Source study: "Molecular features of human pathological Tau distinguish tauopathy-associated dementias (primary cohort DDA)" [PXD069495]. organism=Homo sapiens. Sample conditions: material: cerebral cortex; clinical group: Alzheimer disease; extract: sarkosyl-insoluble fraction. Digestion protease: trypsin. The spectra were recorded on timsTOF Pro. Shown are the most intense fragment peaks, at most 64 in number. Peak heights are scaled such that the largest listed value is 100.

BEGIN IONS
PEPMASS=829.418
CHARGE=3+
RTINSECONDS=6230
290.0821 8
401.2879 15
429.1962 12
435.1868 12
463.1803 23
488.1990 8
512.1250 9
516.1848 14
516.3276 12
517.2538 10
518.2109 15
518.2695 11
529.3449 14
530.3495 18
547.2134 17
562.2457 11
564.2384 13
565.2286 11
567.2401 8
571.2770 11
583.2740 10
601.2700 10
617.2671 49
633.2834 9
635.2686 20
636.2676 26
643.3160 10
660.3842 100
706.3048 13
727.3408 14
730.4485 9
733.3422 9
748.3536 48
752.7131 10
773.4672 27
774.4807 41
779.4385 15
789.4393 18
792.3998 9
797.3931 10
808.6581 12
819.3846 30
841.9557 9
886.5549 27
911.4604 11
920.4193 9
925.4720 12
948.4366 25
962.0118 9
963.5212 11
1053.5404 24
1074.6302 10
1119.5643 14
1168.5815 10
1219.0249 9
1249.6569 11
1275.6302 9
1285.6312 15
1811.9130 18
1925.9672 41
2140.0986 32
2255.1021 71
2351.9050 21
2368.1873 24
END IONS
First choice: GIC(pam)VADPFEVTVMQDFFIDLR (about even, 60%)
Precursor neutral mass: 2485.232 Da
Interpreted peaks: 518.2695 is y8-H2O^2 | 727.3408 is b7 | 925.4720 is y7 | 1053.5404 is y8
Likely also present: TAFDEAIAELDTLSEESYKDSTLIM(ox)QLLR, charge 4, m/z 830.41; its peaks: 401.2879 is y3 | 435.1868 is b4 | 529.3449 is y4 | 635.2686 is b6 | 748.3536 is b7 | 819.3846 is b8 | 948.4366 is b9